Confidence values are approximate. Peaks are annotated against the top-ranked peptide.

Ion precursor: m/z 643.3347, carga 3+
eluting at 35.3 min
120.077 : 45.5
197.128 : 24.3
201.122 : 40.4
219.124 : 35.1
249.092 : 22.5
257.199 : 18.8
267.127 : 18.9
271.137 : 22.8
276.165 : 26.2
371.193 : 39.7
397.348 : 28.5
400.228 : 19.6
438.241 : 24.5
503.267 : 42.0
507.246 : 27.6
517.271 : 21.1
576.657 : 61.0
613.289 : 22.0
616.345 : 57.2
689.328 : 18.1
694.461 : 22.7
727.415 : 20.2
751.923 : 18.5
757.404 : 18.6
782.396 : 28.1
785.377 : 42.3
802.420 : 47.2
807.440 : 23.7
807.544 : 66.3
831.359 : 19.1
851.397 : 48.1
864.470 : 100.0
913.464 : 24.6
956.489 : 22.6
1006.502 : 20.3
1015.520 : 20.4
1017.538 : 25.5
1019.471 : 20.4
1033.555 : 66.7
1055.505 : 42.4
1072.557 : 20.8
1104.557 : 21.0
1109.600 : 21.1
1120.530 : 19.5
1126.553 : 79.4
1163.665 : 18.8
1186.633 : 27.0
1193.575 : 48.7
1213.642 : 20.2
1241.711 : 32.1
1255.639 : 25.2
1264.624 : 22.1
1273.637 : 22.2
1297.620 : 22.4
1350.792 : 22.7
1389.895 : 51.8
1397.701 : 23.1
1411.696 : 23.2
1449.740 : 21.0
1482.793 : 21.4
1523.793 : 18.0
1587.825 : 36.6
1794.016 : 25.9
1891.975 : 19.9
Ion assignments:
503.267: y5
616.345: y6 +L
802.420: y7 +W
1015.520: y10 +AAA
197.128: b2 +VP
785.377: b8
913.464: b9 +Q
1055.505: b11 +AA
1126.553: b12 +A
276.165: b3-H2O
271.137: int. AQA
What it could be:
  VPPGFSEAQAAAWLEAARG (confidence 0.90)
Modified residues: none
Elemental formula: C87H130N24O26
Calculated monoisotopic mass: 1926.9588 Da
Precursor mass error: +12.2 ppm
Share of listed intensity explained: 22%
Residues whose order the peaks leave open: V1-P2, P3-A8, E15-G19

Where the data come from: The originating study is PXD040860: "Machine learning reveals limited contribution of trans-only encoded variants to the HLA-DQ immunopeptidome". This sample is of Homo sapiens origin. Sample preparation did not include digestion with a protease. The measurements were made on TripleTOF 5600.